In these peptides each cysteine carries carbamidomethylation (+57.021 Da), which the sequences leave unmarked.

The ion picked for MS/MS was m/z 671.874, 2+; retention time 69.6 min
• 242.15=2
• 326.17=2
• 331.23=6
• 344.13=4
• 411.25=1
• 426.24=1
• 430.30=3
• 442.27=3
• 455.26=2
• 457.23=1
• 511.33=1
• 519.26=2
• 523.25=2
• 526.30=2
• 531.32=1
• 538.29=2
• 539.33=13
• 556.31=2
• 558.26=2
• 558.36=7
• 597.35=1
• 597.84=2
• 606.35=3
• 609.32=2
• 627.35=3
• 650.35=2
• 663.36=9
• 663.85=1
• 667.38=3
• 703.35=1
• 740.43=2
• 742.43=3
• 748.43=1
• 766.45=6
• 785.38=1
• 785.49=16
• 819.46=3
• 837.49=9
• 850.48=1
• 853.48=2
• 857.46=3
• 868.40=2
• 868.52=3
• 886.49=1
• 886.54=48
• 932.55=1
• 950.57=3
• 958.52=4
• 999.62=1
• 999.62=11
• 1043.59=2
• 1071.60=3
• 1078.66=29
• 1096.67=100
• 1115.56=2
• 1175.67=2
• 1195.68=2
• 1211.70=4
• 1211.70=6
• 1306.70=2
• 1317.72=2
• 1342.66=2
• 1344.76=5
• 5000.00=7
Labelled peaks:
m/z 430.30: y4
m/z 558.36: y5
m/z 785.49: y7
m/z 886.54: y8
m/z 999.62: y9
m/z 1096.67: y10
m/z 1211.70: y11
m/z 606.35: y11++
m/z 344.13: b3
m/z 558.26: b5
m/z 785.38: b7
m/z 1078.66: y10-H2O
m/z 597.35: y11-H2O++
m/z 597.84: y11-NH3++
m/z 663.36: parent-NH3++
m/z 242.15: internal LQ
m/z 326.17: internal DPL
m/z 426.24: internal PLTN
m/z 442.27: internal LTNL
m/z 667.38: internal PLTNLQ
First choice: MDPLTNLQIAVK
Assignment confidence: 99%
Molecular formula: C59H103N15O18S
Monoisotopic mass: 1341.7326 Da
Intensity explained: 64%
Cleavages seen: 7 of 11
Neutral mass: 1341.733 Da

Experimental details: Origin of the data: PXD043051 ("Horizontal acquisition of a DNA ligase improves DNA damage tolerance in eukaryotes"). Taxonomy: Adineta vaga. The sample: material: whole animal soluble protein extract. Digestion enzyme: trypsin. Data were collected on timsTOF Pro.